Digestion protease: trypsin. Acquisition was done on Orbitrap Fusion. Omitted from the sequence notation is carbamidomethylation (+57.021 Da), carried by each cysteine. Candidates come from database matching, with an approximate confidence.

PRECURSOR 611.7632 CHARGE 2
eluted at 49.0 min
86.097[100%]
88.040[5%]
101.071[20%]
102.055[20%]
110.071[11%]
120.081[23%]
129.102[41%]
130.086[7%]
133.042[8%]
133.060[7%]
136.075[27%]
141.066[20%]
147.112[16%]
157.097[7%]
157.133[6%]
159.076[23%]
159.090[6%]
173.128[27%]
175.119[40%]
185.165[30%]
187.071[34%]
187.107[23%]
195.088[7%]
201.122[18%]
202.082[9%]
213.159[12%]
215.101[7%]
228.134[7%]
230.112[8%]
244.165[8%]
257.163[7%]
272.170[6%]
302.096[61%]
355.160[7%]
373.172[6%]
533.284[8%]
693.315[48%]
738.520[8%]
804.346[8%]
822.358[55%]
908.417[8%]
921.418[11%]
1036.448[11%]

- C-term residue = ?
  Arginine (R)

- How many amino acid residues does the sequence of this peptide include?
  10 residues in total.

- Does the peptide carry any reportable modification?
  None to report.

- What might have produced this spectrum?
  ADDVECCVVR
Certainty: 0.99

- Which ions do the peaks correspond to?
  302.096 (b3), 822.358 (y6), 693.315 (y5), 175.119 (y1), 187.071 (b2), 159.076 (a2), 102.055 (imm. E), 1036.448 (y8), 921.418 (y7), 804.346 (y6-H2O), 533.284 (y4), 133.042 (imm. C(cam)), 257.163 (y2-NH3), 88.040 (imm. D)

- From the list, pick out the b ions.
  b2 and b3.

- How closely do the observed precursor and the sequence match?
  Compared with the calculated m/z (611.7632), the error amounts to 0.0 ppm.

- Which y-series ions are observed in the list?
  y1, y4, y5, y6, y7 and y8.